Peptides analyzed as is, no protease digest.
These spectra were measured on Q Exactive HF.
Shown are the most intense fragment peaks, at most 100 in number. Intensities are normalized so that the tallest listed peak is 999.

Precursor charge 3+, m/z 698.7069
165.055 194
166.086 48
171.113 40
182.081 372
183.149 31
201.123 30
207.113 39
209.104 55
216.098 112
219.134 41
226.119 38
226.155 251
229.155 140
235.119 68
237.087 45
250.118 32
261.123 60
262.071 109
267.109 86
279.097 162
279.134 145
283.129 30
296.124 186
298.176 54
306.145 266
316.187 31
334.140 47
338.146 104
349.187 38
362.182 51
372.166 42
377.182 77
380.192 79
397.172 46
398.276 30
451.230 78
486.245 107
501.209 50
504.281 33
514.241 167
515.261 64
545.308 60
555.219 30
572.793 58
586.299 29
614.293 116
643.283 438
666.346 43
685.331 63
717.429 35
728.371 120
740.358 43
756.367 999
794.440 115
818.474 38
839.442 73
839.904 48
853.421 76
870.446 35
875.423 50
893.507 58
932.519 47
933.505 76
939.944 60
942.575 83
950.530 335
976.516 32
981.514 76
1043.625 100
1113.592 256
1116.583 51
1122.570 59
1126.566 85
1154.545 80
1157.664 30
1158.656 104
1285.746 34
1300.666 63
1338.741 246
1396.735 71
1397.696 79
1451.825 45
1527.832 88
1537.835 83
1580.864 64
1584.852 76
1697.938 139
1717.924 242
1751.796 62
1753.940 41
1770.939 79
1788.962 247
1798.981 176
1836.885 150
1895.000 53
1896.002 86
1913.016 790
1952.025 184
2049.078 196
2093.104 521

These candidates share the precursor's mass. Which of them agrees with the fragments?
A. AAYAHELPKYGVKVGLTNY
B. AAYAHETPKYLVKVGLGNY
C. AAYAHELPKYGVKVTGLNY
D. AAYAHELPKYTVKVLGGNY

Answer: A
b and y ions matched: 29 for A, 14 for B, 26 for C and 21 for D.

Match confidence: 99%
Fragment assignments: y1 = 182.081; y2 = 296.124; y3 = 397.172; y6 = 666.346; y7 = 794.440; y8 = 893.507; y9 = 950.530; y10 = 1113.592; y12 = 1338.741; y13 = 1451.825; y14 = 1580.864; y15 = 1717.924; y16 = 1788.962; y17 = 1952.025; y17²⁺ = 976.516; b3 = 306.145; b4 = 377.182; b5 = 514.241; b6 = 643.283; b7 = 756.367; b8 = 853.421; b9 = 981.514; b10²⁺ = 572.793; b12 = 1300.666; b14 = 1527.832; b15 = 1584.852; b16 = 1697.938; b17 = 1798.981; b18 = 1913.016; y2-NH3 = 279.097; y9-H2O = 932.519; y9-NH3 = 933.505; y16-H2O = 1770.939; b10-H2O = 1126.566; b18-H2O = 1895.000; b18-NH3 = 1896.002; a4 = 349.187; a5 = 486.245; a7 = 728.371; internal-GL = 171.113; internal-AH = 209.104; internal-TN = 216.098; internal-PK = 226.155; internal-HE = 267.109; internal-AHE = 338.146; internal-HEL-H2O = 362.182; internal-YAH = 372.166; internal-HEL = 380.192; internal-KVGL = 398.276; internal-AHEL = 451.230; internal-YAHE = 501.209; internal-PKYGV = 545.308